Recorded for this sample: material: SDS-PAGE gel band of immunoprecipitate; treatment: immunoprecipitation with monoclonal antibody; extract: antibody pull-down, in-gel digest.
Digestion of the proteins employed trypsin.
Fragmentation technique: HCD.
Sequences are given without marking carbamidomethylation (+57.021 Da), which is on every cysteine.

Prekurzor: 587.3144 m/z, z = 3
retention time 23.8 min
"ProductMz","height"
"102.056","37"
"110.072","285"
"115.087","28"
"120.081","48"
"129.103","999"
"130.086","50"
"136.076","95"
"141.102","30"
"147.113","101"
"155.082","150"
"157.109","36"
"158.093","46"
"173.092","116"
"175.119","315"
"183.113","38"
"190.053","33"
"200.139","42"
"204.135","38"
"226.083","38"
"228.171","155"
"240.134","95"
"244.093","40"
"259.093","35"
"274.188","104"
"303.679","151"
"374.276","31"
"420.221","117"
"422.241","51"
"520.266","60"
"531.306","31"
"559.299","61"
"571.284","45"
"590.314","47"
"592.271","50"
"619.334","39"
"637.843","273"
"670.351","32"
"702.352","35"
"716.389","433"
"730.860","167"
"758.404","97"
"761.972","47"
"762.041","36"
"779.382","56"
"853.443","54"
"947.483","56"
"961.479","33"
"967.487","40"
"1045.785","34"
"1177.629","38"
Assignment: VKEEPPINHPVGCKR (0.99)
Modifications: only the fixed ones | Chemical formula: C76H126N24O22S | Mass error: +0.8 ppm | Intensity explained: 38% | Bonds covered: 9 of 14 | Taxon: Homo sapiens | Precursor neutral mass: 1758.921 Da
Interpreted peaks: {"716.389": "y6", "175.119": "y1", "110.072": "imm(H)", "637.843": "y11²⁺", "228.171": "b2", "559.299": "int. PPINH", "520.266": "y4", "853.443": "y7", "422.241": "int. PPIN", "158.093": "y1-NH3", "967.487": "y8", "619.334": "y5", "1177.629": "y10", "102.056": "imm(E)", "157.109": "y1-H2O"}